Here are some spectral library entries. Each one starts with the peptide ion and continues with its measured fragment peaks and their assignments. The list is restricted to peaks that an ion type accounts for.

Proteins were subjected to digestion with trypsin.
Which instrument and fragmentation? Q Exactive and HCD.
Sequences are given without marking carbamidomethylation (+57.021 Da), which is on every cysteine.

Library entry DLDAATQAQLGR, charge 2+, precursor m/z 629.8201
101.071 21 immonium Q
158.091 27 y(1)-NH3
175.118 45 y(1)
201.122 100 a(2)
229.117 37 b(2)
232.139 15 y(2)
344.144 40 b(3)
345.225 17 y(3)
473.279 13 y(4)
544.317 20 y(5)
672.376 23 y(6)
773.423 56 y(7)
915.495 20 y(9)
1030.519 29 y(10)
Conf.: 0.99